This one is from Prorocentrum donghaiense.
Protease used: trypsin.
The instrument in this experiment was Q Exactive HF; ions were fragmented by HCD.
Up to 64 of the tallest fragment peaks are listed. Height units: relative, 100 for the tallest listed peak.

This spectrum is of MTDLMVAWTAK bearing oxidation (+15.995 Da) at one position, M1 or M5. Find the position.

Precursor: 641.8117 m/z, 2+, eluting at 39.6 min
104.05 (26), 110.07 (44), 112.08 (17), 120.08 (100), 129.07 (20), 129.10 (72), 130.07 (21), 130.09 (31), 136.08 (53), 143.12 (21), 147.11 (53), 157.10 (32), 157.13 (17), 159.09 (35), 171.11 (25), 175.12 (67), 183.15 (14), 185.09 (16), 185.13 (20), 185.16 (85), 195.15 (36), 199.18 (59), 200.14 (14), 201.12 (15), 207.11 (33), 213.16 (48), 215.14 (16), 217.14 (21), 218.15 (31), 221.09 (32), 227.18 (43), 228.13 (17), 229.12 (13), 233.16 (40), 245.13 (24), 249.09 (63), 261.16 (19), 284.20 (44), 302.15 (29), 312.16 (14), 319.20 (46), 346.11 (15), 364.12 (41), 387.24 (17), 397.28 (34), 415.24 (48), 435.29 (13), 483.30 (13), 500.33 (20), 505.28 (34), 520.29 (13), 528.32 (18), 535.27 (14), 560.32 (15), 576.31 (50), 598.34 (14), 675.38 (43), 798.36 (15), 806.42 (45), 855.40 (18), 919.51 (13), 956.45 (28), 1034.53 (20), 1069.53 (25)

Evidence: b2 at 249.09, b3 at 364.12 and y7 at 806.42. Fits M1. Does not fit M5. Site assignment: M1 (M[Oxidation]TDLMVAWTAK).

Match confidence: secure
Annotated peaks:
m/z 129.10: y1-18
m/z 249.09: b2
m/z 147.11: y1
m/z 576.31: y5
m/z 415.24: LMVA internal
m/z 319.20: y3
m/z 806.42: y7
m/z 675.38: y6
m/z 364.12: b3
m/z 159.09: Imm-W
m/z 505.28: y4
m/z 221.09: a2
m/z 218.15: y2
m/z 130.09: y1-17
m/z 302.15: MVA internal
m/z 104.05: Imm-M
m/z 1034.53: y9
m/z 185.09: b2-64
m/z 201.12: y2-17
m/z 346.11: b3-18
m/z 200.14: y2-18
m/z 919.51: y8